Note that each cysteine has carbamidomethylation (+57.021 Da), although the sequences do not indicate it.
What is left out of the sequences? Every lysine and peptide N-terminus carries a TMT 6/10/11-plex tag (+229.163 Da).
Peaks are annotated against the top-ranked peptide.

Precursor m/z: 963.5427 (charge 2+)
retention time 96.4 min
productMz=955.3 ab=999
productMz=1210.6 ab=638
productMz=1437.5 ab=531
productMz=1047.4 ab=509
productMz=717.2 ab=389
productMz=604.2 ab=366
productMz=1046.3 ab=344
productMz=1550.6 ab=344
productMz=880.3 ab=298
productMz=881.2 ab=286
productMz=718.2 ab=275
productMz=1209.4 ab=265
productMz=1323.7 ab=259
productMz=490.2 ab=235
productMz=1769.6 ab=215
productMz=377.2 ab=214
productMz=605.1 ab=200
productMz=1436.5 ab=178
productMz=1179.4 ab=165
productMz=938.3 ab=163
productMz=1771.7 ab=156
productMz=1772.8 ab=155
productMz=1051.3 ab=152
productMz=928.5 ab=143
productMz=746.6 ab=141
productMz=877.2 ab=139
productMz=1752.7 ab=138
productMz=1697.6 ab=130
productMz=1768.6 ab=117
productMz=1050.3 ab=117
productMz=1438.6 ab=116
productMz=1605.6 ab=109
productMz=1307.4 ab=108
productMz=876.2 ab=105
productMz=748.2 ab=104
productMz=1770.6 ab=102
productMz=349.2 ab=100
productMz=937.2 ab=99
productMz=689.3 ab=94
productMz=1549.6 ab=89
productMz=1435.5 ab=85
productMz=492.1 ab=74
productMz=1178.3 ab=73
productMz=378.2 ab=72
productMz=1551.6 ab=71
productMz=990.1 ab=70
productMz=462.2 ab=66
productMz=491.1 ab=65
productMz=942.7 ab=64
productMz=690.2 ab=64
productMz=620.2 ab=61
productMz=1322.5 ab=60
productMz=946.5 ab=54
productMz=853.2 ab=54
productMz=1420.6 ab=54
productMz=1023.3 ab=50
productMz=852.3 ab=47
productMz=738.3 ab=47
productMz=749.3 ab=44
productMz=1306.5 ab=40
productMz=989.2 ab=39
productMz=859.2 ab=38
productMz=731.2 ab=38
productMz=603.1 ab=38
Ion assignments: a1 at 349.2 | b1 at 377.2 | b1 iso1 at 378.2 | a2 at 462.2 | b2 at 490.2 | b2 iso1 at 491.1 | y4 at 492.1 | y5-17 at 603.1 | b3 at 604.2 | y5 at 620.2 | a4 at 689.3 | b4 at 717.2 | y6-17 at 731.2 | y6 at 748.2 | y6 iso1 at 749.3 | a5 at 852.3 | y7-17 at 859.2 | y7 at 876.2 | b5 at 880.3 | b6 at 937.2 | precursor-17(2+) at 955.3 | y8 at 989.2 | y9 at 1046.3 | b7 at 1050.3 | b8 at 1178.3 | y10 at 1209.4 | b9 at 1306.5 | y11 at 1322.5 | y12 at 1436.5 | y13 at 1549.6
Candidates:
- FINLYGLQQQGIFR (prob. 0.99)
Mods: only the fixed ones | Theoretical neutral mass: 1925.0726 Da | Mass error: -0.9 ppm | Bond coverage: 10 of 13 | Precursor neutral mass: 1925.071 Da | Order not shown by the fragments: G11-R14

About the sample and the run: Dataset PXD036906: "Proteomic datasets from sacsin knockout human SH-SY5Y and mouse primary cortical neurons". The sample comes from Mus musculus. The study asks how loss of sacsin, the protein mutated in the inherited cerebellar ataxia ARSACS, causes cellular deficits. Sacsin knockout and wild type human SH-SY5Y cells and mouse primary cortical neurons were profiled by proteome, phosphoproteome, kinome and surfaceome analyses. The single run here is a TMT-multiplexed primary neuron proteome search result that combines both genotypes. Enzymatic digestion was performed using trypsin. Dissociation method: CID. Fragment m/z values are accurate only to about 0.5.